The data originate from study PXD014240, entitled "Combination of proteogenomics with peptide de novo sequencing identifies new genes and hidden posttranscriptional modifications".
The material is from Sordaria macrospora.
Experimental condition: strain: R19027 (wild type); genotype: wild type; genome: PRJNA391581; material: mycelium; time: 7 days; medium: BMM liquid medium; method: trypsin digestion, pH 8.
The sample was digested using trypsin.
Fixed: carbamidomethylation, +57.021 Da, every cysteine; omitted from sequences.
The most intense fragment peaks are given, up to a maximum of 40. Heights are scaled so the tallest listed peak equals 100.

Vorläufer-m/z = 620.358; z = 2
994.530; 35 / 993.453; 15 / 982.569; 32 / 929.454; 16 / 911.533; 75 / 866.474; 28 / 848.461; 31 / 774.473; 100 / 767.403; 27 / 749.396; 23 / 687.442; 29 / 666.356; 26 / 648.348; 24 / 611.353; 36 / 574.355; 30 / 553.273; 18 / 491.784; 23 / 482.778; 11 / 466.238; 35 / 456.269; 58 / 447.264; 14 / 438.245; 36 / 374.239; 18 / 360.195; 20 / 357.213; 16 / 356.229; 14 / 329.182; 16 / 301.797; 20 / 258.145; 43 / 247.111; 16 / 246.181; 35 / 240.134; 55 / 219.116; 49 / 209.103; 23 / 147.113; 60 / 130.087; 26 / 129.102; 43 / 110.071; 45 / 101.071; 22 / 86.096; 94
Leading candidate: GSIAHSITVQVK, confident
Matched intensity: 90%
Cleavages seen: 9 of 11
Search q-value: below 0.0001
Source protein: Histidine biosynthesis trifunctional protein (SMACR_02870, A0A8S8ZWA6)
Organism: Sordaria macrospora
Explained peaks: y7 (774.47), immonium L/I (86.10), y8 (911.53), y1 (147.11), y8^2+ (456.27), b3-H2O (240.13), immonium H (110.07), y1-H2O (129.10), b3 (258.15), p-H2O^2+ (611.35), a5 (438.25), y2 (246.18), b5 (466.24), b10 (994.53), y9 (982.57), b9-H2O (848.46), y5 (574.36), y6 (687.44), b9 (866.47), b8 (767.40), y1-NH3 (130.09), b7 (666.36), b7-H2O (648.35), b8-H2O (749.40), internal AH (209.10), y9^2+ (491.78), immonium Q (101.07), y3 (374.24), b6 (553.27), y3-NH3 (357.21), b4 (329.18), y3-H2O (356.23), y8-H2O^2+ (447.26), y9-H2O^2+ (482.78)